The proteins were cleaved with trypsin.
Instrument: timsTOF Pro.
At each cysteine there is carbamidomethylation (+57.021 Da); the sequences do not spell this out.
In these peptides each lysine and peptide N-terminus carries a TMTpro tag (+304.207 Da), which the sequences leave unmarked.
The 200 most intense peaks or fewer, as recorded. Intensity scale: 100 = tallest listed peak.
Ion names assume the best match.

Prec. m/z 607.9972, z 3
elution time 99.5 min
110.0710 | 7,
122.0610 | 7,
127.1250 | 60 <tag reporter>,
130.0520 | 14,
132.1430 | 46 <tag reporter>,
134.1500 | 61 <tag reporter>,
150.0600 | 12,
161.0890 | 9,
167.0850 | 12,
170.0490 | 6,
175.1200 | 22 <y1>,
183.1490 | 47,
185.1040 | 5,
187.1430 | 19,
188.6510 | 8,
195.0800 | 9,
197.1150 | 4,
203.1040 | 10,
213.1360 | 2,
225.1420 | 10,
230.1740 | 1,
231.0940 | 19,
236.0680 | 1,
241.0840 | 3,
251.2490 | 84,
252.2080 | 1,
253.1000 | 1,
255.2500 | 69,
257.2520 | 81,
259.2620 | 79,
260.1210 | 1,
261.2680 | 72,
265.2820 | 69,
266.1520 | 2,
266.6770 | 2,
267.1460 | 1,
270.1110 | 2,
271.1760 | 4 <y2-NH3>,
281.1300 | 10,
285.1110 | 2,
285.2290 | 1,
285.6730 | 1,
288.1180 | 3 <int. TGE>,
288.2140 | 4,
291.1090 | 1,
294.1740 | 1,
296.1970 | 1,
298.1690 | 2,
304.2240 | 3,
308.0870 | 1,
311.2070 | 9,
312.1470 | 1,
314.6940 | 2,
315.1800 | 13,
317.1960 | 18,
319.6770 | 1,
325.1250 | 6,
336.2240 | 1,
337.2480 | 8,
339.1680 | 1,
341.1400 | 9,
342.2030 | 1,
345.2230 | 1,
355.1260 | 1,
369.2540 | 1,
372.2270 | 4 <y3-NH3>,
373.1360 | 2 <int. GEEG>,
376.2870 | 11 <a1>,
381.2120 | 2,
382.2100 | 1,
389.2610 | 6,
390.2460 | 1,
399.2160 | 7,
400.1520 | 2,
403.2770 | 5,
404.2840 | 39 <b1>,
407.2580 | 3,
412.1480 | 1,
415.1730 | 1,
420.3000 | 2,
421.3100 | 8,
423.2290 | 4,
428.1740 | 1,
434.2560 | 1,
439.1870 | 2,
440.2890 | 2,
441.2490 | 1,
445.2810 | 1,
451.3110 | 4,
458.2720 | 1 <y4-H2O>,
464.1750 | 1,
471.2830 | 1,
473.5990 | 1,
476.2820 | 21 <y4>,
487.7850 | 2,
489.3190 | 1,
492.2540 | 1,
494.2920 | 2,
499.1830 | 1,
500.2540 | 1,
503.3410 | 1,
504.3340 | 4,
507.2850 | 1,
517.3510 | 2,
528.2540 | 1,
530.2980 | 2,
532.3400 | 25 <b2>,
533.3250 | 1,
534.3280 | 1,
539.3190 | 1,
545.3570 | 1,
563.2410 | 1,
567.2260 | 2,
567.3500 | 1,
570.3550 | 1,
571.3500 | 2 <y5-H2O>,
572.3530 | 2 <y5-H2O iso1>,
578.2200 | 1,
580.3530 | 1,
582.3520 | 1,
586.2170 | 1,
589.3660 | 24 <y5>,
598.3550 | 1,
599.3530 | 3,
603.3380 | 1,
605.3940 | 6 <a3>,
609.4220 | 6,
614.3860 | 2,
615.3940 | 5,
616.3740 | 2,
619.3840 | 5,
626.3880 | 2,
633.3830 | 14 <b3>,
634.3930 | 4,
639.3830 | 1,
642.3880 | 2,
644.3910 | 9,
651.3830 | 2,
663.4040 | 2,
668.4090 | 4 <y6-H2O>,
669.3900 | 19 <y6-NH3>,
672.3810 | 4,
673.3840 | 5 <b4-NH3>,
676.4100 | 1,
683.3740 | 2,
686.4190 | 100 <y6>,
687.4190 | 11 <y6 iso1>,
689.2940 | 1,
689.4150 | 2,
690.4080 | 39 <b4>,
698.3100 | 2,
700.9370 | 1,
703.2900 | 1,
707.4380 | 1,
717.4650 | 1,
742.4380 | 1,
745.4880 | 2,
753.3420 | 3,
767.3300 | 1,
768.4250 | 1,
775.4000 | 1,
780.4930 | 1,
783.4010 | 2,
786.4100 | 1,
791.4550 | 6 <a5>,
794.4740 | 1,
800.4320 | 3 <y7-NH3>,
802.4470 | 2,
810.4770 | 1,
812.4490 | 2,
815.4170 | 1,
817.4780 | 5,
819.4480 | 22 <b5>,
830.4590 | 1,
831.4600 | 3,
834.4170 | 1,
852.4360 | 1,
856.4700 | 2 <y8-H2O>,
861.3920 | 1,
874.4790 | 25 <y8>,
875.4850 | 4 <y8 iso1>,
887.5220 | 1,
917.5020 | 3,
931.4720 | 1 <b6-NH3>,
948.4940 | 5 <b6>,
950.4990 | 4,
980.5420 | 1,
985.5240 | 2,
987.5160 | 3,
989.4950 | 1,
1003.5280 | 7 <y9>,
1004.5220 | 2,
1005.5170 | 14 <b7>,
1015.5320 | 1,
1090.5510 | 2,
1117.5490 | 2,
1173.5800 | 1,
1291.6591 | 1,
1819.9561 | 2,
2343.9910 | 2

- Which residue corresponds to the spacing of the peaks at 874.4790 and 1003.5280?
  The two peaks differ by 129.0490; this matches glutamate (E), residue mass 129.0426.

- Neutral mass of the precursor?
  Neutral mass = 3 × (m/z − 1.00728) = 1820.970 Da.

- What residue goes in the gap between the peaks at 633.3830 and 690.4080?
  The step is 57.0250; glycine (G) has residue mass 57.0215 and matches it.

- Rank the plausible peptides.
  VQTGEEGMPLSTIR [0.99]

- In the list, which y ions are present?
  y1, y4, y5, y6, y8 and y9.